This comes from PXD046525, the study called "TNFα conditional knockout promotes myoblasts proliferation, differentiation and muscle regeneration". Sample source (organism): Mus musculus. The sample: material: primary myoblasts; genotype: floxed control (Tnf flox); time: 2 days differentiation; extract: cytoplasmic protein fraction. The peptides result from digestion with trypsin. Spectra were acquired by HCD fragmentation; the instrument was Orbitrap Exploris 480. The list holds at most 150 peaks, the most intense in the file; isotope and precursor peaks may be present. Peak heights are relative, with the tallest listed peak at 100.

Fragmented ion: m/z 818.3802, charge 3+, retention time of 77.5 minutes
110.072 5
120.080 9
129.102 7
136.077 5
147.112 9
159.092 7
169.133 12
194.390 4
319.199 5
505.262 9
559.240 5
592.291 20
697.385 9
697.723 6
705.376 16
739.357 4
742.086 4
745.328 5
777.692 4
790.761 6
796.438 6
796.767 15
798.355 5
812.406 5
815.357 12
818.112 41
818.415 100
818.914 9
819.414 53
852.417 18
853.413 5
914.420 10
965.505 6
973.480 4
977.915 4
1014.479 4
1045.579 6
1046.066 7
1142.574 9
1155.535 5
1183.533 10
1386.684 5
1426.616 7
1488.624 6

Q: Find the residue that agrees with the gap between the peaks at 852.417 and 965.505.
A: The residue mass of leucine or isoleucine (L/I) is 113.084, which matches the gap of 113.088.

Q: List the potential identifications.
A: AEGSDVANAVLDGADCIM[+15.9949]LSGETAK [firm, 99%]

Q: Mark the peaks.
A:
147.112 → y1
319.199 → y3
505.262 → y5
592.291 → y6
705.376 → y7
852.417 → y8
965.505 → y9
1183.533 → y11
1426.616 → y14
559.240 → b6
815.357 → b9
914.420 → b10
1488.624 → b16
129.102 → y1-H2O
853.413 → y8 13C

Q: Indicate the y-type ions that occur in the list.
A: y1, y3, y5, y6, y7, y8, y9, y11 and y14.

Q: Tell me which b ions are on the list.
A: b6, b9, b10 and b16.

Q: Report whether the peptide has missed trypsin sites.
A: Missed cleavages: none.